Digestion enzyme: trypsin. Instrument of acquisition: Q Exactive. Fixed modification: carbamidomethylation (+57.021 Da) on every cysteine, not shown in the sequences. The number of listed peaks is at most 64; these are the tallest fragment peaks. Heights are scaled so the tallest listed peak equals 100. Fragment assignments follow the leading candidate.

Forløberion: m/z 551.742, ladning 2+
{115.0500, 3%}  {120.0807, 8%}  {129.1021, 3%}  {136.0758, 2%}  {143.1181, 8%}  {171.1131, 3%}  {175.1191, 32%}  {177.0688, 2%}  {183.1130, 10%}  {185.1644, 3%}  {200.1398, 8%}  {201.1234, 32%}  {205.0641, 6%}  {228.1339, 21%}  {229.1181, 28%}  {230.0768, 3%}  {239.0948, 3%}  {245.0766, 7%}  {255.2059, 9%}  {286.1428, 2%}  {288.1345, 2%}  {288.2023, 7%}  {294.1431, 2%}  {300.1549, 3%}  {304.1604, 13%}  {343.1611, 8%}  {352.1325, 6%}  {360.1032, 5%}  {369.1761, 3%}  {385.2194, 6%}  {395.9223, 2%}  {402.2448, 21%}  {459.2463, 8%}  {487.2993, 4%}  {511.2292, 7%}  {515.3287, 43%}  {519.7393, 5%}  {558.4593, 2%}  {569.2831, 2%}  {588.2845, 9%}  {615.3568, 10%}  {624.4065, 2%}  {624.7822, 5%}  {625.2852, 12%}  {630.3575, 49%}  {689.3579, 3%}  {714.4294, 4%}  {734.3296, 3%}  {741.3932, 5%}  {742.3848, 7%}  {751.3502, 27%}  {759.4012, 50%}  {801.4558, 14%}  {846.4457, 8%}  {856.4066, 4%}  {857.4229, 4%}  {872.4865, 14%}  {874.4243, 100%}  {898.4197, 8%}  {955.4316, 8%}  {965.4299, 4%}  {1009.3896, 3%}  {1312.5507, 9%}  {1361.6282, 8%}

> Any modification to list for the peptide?
Yes. What should be reported: oxidation on M1.

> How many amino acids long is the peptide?
Residue count: 8.

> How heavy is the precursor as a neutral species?
Neutral mass: 1101.469 Da; formula: (m/z − 1.00728) × 2.

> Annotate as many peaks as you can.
{"175.1191": "y1+", "459.2463": "y3+", "588.2845": "y4+", "751.3502": "y5+", "898.4197": "y6+", "205.0641": "b2+", "352.1325": "b3+", "734.3296": "y5-NH3+", "288.1345": "b3-CH4SO+", "177.0688": "a2+", "519.7393": "parent-CH4SO++", "120.0807": "F immonium", "136.0758": "Y immonium"}

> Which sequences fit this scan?
M(ox)GFYEFHR (99%)
Further peaks fit a co-eluting peptide: GGLDEDINIR, 2+, precursor 551.28. Ions: b2+ 115.0500, b3+ 228.1339, y2+ 288.2023, b4+ 343.1611, y3+ 402.2448, y4+ 515.3287, y5+ 630.3575, y6+ 759.4012, y7+ 874.4243